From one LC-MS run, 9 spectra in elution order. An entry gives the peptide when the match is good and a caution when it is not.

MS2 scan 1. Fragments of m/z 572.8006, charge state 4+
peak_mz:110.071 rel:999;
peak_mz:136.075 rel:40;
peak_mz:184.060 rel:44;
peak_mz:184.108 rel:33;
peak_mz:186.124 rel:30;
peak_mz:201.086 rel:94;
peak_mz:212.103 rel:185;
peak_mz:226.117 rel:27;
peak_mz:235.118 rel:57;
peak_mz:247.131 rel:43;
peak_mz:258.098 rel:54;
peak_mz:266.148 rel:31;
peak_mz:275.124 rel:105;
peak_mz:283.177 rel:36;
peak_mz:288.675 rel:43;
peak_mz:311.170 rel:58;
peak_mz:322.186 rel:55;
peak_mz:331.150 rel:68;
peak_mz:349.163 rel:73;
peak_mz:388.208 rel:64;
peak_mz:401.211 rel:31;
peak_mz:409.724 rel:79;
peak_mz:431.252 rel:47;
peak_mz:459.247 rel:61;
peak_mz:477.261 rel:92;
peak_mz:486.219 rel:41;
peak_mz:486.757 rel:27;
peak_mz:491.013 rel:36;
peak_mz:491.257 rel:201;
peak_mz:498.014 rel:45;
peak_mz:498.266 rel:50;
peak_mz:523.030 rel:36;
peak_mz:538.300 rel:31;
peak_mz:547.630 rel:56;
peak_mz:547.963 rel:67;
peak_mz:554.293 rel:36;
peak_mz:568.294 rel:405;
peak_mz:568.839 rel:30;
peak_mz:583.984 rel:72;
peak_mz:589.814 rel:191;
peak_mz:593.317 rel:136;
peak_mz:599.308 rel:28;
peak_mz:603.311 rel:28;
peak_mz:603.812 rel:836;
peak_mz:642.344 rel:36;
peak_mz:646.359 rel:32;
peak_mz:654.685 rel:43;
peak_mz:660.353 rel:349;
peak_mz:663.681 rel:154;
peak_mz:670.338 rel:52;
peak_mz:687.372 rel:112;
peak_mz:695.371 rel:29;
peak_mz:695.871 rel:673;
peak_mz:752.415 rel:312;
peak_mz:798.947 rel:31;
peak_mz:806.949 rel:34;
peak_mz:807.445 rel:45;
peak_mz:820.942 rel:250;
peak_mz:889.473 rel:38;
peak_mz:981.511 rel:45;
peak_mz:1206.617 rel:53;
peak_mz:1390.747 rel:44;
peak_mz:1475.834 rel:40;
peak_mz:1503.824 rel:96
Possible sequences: no peptide assigned

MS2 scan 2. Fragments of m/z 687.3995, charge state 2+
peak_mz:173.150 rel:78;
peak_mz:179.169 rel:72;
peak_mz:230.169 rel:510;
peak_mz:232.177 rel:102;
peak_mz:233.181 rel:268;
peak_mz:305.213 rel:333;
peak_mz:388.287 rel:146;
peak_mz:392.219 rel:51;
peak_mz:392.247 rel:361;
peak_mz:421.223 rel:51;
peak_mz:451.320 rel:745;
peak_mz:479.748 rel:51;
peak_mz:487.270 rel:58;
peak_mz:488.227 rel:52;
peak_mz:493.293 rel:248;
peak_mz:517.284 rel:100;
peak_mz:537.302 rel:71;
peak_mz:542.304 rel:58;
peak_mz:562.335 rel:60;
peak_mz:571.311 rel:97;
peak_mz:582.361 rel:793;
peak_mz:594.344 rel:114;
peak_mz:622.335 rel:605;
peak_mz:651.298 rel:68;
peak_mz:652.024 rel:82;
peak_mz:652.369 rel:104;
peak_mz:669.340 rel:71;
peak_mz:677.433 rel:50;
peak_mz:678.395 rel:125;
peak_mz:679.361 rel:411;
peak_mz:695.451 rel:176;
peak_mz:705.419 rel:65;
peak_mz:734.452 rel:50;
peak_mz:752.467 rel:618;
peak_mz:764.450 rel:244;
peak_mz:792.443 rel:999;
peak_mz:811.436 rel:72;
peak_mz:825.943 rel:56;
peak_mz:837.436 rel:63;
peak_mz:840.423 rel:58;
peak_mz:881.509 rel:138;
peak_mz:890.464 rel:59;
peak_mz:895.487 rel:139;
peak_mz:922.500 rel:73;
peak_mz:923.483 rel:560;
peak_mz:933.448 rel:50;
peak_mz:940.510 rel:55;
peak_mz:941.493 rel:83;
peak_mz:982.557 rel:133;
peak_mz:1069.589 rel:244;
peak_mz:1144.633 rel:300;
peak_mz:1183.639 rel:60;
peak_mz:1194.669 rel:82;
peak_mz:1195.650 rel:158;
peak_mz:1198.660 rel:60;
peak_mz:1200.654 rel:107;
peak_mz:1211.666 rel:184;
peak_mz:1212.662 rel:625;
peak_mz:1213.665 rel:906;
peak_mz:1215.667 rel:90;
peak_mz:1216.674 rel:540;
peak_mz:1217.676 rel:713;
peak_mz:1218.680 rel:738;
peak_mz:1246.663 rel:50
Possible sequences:
1) [+304.2071]-STEGLMK[+304.2071], probability 99%
Calculated monoisotopic mass: 1372.7881 Da
Intensity explained: 47%
Protein: Citrate synthase, mitochondrial (CS, O75390)
Fragment annotation: 451.320 -> y_1 +K[+304.2071]; 582.361 -> y_2 +M; 695.451 -> y_3 +L; 752.467 -> y_4 +G; 881.509 -> y_5 +E; 982.557 -> y_6 +T; 392.247 -> b_1 +[+304.2071]-S; 493.293 -> b_2 +T; 622.335 -> b_3 +E; 679.361 -> b_4 +G; 792.443 -> b_5 +L; 923.483 -> b_6 +M; 677.433 -> y_3-H2O; 734.452 -> y_4-H2O; 594.344 -> a_3; 764.450 -> a_5; 895.487 -> a_6; 678.395 -> p-H2O++; 305.213 -> tag ion

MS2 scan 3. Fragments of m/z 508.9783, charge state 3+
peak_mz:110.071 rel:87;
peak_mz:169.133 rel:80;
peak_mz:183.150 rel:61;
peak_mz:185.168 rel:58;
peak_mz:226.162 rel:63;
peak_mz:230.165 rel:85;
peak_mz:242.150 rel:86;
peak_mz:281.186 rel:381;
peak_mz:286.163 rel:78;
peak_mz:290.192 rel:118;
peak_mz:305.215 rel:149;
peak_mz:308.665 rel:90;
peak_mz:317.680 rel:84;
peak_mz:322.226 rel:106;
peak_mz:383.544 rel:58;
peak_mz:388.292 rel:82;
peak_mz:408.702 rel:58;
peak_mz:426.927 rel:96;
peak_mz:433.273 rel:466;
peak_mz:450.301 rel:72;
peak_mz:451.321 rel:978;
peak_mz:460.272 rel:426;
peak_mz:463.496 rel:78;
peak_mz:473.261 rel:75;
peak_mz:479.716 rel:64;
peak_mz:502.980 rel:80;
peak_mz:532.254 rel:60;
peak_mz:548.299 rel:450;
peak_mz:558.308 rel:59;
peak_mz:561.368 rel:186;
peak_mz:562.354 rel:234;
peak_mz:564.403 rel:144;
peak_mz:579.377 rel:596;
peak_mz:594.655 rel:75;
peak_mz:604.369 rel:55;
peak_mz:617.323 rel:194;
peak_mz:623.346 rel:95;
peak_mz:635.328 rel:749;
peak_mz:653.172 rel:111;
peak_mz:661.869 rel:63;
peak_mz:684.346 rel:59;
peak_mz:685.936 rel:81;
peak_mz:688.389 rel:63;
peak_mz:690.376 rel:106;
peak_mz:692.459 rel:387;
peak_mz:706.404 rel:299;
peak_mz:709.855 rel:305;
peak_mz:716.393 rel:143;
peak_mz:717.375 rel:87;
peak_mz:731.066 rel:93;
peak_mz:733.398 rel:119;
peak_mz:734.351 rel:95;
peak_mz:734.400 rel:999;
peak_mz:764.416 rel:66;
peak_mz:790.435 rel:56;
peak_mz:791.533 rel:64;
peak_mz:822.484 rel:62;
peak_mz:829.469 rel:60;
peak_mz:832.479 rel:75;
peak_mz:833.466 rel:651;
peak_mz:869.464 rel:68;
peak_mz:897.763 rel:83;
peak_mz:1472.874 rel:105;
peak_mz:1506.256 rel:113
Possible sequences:
1) [+304.2071]-QN[+0.9840]SVVLQK[+304.2071], probability 99%
Calculated monoisotopic mass: 1523.9168 Da
Intensity explained: 61%
Protein: Collagen alpha-1(XII) chain (COL12A1, Q99715)
Fragment annotation: 451.321 -> y_1 +K[+304.2071]; 226.162 -> y_1++; 579.377 -> y_2 +Q; 290.192 -> y_2++; 692.459 -> y_3 +L; 791.533 -> y_4 +V; 433.273 -> b_1 +[+304.2071]-Q; 548.299 -> b_2 +N[+0.9840]; 635.328 -> b_3 +S; 734.400 -> b_4 +V; 833.466 -> b_5 +V; 561.368 -> y_2-H2O; 562.354 -> y_2-NH3; 617.323 -> b_3-H2O; 716.393 -> b_4-H2O; 717.375 -> b_4-NH3; 706.404 -> a_4; 502.980 -> p-H2O+++; 242.150 -> internal LQ; 305.215 -> tag ion

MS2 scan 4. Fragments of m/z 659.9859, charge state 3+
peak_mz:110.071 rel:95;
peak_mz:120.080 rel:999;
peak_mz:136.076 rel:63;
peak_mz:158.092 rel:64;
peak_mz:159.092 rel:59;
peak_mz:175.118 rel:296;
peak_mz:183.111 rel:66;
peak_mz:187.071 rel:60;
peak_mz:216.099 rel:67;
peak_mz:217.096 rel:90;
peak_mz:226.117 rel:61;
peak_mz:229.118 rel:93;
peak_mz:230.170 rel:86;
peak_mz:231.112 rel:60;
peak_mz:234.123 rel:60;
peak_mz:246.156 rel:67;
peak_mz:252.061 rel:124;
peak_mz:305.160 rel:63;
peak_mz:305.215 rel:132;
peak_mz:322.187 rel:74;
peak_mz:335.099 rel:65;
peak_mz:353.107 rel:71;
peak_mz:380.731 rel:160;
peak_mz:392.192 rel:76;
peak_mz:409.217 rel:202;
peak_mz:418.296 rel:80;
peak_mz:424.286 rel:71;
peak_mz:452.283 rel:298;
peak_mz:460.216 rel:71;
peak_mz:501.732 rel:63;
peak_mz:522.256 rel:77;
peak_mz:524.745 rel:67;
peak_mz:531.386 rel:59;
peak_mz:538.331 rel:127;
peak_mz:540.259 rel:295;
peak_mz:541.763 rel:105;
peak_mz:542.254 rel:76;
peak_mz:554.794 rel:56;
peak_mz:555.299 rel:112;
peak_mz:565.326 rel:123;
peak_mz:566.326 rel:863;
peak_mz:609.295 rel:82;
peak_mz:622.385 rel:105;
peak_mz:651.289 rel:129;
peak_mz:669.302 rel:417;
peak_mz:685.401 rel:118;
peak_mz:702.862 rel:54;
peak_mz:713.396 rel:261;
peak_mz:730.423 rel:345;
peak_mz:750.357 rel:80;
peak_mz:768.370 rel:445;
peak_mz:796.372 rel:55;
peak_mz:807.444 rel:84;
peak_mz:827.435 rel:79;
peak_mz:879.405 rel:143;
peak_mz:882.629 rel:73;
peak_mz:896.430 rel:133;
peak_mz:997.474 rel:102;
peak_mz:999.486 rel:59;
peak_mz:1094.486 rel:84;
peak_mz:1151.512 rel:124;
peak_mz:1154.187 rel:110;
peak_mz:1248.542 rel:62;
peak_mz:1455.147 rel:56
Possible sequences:
1) [+304.2071]-FNFNGDT[-18.0106]QVEMSFR, probability 60%
2) [+304.2071]-FNFNGD[-18.0106]TQVEMSFR, probability 25%
These differ only in where the modification sits.
Protein: Sorbin and SH3 domain-containing protein 1 (SORBS1, Q9BX66)
Fragment annotation, taking the likeliest candidate: 175.118 -> y_1 +R; 322.187 -> y_2 +F; 409.217 -> y_3 +S; 540.259 -> y_4 +M; 669.302 -> y_5 +E; 768.370 -> y_6 +V; 896.430 -> y_7 +Q; 1094.486 -> y_9 +DT[-18.0106]; 1151.512 -> y_10 +G; 452.283 -> b_1 +[+304.2071]-F; 566.326 -> b_2 +N; 713.396 -> b_3 +F; 827.435 -> b_4 +N; 999.486 -> b_6 +GD; 158.092 -> y_1-NH3; 305.160 -> y_2-NH3; 392.192 -> y_3-NH3; 651.289 -> y_5-H2O; 750.357 -> y_6-H2O; 879.405 -> y_7-NH3; 1248.542 -> y_11-NH3; 424.286 -> a_1; 538.331 -> a_2; 685.401 -> a_3; 229.118 -> internal VE; 120.080 -> F immonium; 305.215 -> tag ion

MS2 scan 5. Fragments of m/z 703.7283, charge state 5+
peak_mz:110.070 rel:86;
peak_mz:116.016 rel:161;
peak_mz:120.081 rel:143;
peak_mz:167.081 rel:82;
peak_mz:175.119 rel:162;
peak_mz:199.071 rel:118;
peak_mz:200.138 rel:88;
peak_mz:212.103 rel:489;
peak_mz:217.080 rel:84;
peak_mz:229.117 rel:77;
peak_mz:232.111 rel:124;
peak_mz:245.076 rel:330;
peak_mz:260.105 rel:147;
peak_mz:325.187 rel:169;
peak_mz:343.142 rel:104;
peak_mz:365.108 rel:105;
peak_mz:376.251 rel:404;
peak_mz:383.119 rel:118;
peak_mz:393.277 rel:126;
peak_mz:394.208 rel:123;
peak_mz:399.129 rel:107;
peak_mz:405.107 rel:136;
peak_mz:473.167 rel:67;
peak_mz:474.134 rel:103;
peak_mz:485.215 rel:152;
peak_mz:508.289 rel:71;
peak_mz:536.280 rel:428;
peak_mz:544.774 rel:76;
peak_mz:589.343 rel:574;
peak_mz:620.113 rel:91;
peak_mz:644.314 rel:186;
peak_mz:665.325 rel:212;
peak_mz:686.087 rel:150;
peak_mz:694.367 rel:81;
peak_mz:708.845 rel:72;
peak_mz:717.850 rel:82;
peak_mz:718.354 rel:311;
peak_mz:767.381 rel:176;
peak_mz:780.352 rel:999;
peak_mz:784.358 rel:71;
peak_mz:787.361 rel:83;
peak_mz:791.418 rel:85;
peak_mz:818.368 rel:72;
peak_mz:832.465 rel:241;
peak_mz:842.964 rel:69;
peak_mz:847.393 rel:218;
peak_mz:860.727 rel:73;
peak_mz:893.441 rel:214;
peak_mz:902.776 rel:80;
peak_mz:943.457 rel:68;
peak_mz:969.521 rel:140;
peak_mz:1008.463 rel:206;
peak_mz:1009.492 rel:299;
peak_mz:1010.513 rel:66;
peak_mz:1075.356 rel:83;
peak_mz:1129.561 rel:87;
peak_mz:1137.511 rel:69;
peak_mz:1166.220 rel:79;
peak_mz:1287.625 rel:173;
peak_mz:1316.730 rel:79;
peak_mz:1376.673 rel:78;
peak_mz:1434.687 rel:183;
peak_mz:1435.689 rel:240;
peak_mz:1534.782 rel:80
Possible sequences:
1) [+304.2071]-AC[+57.0215]EDIDEC[+57.0215]SLPNIC[+57.0215]VFGTC[+57.0215]HNLP[+15.9949]GLFR, probability 65%
Fragment annotation: 175.119 -> y_1 +R; 832.465 -> y_7; 969.521 -> y_8 +H; 1129.561 -> y_9 +C[+57.0215]; 1287.625 -> y_11 +GT; 644.314 -> y_11++; 1434.687 -> y_12 +F; 717.850 -> y_12++; 767.381 -> y_13++ +V; 847.393 -> y_14++ +C[+57.0215]; 1009.492 -> y_17++ +PNI; 376.251 -> b_1 +[+304.2071]-A; 536.280 -> b_2 +C[+57.0215]; 665.325 -> b_3 +E; 780.352 -> b_4 +D; 893.441 -> b_5 +I; 1008.463 -> b_6 +D; 1137.511 -> b_7 +E; 708.845 -> y_12-H2O++; 508.289 -> a_2; 212.103 -> internal PN; 217.080 -> internal ED-CO; 229.117 -> internal DI; 232.111 -> internal C[+57.0215]V-CO; 245.076 -> internal ED; 260.105 -> internal C[+57.0215]V; 325.187 -> internal LPN; 405.107 -> internal C[+57.0215]ED; 485.215 -> internal PNIC[+57.0215]; 110.070 -> H immonium; 120.081 -> F immonium; 1435.689 -> y_12 13C

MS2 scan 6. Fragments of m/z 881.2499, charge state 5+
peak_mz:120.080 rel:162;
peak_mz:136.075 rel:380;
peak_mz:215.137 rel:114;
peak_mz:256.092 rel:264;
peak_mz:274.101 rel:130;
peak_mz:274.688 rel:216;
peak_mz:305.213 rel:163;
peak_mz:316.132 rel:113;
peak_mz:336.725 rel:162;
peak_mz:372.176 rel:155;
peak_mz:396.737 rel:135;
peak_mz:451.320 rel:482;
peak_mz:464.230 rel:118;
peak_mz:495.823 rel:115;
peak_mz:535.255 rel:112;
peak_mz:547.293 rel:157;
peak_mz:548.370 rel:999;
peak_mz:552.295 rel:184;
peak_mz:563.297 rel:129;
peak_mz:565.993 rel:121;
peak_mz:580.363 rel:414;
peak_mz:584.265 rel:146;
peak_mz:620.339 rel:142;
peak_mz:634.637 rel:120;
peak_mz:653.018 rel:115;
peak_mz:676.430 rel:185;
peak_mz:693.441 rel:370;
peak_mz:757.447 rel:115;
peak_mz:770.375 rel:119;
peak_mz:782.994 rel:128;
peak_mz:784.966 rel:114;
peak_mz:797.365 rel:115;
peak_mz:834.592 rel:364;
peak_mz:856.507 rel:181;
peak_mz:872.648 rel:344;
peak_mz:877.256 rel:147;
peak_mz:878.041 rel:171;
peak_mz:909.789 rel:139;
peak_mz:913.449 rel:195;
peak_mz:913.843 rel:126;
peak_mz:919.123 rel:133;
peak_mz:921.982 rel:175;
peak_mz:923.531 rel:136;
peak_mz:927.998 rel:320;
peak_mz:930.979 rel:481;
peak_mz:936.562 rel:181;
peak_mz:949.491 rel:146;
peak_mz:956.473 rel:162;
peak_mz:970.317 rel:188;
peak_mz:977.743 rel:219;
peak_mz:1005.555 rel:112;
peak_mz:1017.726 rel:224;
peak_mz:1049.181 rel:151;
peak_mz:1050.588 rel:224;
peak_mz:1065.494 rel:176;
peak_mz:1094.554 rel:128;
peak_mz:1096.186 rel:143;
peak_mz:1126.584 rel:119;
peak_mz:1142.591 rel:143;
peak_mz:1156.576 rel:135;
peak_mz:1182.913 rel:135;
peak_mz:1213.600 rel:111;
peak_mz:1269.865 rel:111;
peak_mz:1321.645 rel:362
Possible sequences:
1) [+304.2071]-LITGC[+57.0215]YNILANHADPNSGLDESILEEC[+57.0215]LQYLEK[+304.2071] via the M+1 peak, probability 60%
Fragment annotation: 451.320 -> y_1 +K[+304.2071]; 580.363 -> y_2 +E; 693.441 -> y_3 +L; 856.507 -> y_4 +Y; 1126.584 -> b_7; 930.979 -> b_14++; 620.339 -> y_7-H2O++; 921.982 -> b_14-H2O++; 1156.576 -> b_19-NH3++; 1213.600 -> b_20-H2O++; 1321.645 -> b_22-H2O++; 372.176 -> internal LEE; 584.265 -> internal PNSGLD; 136.075 -> Y immonium; 305.213 -> tag ion

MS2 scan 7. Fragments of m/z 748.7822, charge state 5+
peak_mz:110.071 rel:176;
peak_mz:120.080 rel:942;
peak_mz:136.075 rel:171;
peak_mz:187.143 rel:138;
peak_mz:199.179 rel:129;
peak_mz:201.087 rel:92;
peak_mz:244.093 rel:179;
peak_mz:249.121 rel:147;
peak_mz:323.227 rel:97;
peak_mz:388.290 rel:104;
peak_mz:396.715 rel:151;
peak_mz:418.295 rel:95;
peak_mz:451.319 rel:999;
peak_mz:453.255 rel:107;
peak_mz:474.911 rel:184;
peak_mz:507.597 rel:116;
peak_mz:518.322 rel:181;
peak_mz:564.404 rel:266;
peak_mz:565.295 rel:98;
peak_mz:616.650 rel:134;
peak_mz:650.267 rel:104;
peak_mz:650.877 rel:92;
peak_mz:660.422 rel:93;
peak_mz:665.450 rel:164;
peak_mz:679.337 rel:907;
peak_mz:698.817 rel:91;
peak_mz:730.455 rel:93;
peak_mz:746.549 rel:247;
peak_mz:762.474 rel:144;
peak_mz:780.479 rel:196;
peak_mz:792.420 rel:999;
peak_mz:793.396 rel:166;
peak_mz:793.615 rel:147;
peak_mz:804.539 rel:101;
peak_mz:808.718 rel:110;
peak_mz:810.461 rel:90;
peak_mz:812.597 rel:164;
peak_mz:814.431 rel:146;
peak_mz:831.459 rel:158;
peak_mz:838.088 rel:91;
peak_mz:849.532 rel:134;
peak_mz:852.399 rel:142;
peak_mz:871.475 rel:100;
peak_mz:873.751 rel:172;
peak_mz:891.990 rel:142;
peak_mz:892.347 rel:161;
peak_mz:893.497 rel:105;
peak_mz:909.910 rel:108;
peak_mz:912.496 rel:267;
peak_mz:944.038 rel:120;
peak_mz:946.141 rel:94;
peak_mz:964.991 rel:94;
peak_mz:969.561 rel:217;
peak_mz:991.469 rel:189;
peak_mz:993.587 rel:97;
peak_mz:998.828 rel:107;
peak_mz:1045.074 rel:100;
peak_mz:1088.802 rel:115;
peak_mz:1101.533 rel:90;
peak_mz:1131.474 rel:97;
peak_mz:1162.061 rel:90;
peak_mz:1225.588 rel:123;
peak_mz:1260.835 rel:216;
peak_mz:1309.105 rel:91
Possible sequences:
1) [+304.2071]-EMNLIATDPEHVYQFDDFFTLQDTLK[+304.2071] via the M+1 peak, probability 90%
Calculated monoisotopic mass: 3737.8784 Da
Intensity explained: 46%
Protein: Collagen alpha-1(XXVIII) chain (COL28A1, Q2UY09)
Fragment annotation: 451.319 -> y_1 +K[+304.2071]; 564.404 -> y_2 +L; 665.450 -> y_3 +T; 780.479 -> y_4 +D; 565.295 -> b_2 +[+304.2071]-EM; 679.337 -> b_3 +N; 792.420 -> b_4 +L; 1162.061 -> b_17++; 1309.105 -> b_19++ +FF; 762.474 -> y_4-H2O; 244.093 -> internal QD; 249.121 -> internal FT; 110.071 -> H immonium; 120.080 -> F immonium; 136.075 -> Y immonium

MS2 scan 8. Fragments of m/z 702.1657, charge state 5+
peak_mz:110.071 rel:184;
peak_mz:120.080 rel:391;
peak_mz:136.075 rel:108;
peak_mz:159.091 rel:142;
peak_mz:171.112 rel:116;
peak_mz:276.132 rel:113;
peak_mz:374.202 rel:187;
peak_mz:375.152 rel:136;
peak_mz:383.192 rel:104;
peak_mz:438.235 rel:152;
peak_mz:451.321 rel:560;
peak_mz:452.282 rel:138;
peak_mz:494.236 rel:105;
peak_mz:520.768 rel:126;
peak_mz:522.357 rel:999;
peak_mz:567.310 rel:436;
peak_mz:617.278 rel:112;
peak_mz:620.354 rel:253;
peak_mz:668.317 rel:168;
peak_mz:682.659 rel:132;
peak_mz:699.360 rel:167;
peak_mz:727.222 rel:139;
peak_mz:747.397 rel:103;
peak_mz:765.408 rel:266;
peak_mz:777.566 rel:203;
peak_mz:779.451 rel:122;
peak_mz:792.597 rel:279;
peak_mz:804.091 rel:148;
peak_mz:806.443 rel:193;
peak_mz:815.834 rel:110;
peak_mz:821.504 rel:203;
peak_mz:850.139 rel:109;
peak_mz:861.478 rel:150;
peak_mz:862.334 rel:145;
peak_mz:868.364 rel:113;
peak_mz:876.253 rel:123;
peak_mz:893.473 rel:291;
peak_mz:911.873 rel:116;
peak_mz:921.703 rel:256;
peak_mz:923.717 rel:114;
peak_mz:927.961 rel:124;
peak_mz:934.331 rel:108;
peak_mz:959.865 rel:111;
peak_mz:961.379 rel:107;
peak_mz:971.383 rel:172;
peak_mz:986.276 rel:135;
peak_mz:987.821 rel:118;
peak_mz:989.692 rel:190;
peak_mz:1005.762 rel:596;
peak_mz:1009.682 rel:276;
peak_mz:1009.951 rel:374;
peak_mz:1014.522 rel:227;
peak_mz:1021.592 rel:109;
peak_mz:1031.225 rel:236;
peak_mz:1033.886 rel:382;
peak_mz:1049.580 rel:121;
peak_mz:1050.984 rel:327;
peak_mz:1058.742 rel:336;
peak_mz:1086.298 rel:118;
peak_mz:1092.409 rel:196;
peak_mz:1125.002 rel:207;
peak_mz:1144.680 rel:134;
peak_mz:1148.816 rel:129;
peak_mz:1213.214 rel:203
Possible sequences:
1) [+304.2071]-FDPTQFQDC[+57.0215]IIQGLTETGTDLEAVAK[+304.2071] via the M+1 peak, probability 90%
Calculated monoisotopic mass: 3504.7943 Da
Intensity explained: 27%
Protein: eIF5-mimic protein 2 (BZW1, Q7L1Q6)
Fragment annotation: 451.321 -> y_1 +K[+304.2071]; 522.357 -> y_2 +A; 821.504 -> y_5 +EAV; 452.282 -> b_1 +[+304.2071]-F; 567.310 -> b_2 +D; 765.408 -> b_4 +PT; 893.473 -> b_5 +Q; 747.397 -> b_4-H2O; 375.152 -> internal TGTD; 120.080 -> F immonium

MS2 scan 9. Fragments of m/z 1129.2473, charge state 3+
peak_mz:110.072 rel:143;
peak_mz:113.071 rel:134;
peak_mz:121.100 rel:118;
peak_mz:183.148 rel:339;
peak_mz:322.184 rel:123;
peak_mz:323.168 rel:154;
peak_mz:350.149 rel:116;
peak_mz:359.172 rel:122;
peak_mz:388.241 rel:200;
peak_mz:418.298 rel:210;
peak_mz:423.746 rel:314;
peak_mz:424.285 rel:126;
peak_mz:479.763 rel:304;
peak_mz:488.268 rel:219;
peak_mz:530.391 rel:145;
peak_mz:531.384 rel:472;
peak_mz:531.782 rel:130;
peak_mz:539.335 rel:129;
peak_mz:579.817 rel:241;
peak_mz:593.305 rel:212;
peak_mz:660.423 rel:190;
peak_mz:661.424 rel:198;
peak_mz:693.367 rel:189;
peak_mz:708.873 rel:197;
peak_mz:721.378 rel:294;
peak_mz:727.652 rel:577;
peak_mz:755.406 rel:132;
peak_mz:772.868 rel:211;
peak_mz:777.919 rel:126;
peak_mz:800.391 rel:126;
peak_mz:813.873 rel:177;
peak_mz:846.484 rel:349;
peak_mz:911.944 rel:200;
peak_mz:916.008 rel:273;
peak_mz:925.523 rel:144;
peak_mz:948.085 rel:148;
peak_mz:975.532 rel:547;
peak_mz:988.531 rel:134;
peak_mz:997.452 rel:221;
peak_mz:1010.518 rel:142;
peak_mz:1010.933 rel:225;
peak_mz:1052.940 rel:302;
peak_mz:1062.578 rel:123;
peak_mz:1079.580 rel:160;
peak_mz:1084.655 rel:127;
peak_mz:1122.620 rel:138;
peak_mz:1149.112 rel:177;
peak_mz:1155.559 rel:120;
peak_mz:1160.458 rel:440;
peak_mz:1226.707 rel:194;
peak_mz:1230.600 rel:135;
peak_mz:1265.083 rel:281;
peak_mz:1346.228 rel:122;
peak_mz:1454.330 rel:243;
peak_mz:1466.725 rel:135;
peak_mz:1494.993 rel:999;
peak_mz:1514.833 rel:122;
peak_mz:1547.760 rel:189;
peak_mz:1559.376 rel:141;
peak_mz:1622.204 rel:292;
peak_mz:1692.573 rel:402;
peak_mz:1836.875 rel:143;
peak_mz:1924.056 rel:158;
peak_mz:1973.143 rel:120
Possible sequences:
1) [+304.2071]-VELAEEDDC[+57.0215]SNSSLALRLWVEDPK[+304.2071] via the M+2 peak, probability 55%
Fragment annotation: 846.484 -> b_5; 975.532 -> b_6 +E

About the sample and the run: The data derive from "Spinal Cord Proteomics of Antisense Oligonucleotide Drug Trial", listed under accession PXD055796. The sample derives from Homo sapiens. The digesting enzyme was trypsin. Instrument = Orbitrap Astral; fragmentation = HCD.